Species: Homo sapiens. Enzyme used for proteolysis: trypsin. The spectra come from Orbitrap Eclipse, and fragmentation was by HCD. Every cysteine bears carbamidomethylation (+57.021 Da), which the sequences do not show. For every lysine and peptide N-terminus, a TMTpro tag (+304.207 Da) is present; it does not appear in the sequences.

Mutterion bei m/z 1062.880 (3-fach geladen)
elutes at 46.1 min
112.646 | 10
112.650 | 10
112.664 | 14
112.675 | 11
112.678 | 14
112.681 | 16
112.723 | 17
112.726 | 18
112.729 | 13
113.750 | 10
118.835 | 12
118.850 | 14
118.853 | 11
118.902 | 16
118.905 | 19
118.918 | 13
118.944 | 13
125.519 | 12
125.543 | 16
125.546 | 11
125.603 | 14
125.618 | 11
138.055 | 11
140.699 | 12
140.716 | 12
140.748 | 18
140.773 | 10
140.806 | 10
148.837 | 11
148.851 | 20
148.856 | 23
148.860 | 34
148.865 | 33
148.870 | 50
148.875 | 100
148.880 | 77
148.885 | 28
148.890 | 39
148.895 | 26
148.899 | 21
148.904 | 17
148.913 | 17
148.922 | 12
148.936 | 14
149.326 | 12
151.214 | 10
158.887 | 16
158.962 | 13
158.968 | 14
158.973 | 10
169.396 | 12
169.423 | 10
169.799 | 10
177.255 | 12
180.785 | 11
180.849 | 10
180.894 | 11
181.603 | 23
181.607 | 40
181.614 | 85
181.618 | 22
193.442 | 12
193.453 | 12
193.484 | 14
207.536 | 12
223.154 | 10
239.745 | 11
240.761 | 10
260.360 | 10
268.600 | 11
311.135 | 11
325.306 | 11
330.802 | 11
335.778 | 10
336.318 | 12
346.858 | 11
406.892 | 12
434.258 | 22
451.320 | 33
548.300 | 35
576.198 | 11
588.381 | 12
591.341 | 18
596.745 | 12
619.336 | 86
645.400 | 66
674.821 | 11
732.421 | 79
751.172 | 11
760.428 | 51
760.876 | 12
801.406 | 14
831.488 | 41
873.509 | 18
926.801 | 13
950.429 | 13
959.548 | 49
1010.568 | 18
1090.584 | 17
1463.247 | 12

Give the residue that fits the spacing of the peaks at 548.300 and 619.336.
Gap of 71.036 observed, consistent with residue mass 71.037 for alanine (A).

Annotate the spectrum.
451.320 → y(1)
588.381 → y(2)
645.400 → y(3)
760.428 → y(4)
873.509 → y(5)
1010.568 → y(6)
434.258 → b(1)
548.300 → b(2)
619.336 → b(3)
732.421 → b(4)
831.488 → b(5)
959.548 → b(6)
1090.584 → b(7)
591.341 → a(3)

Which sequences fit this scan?
ENALVQMADGNQAQLAMSHLN(deam)GHK (firm, 99%)

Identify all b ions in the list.
b1, b2, b3, b4, b5, b6 and b7.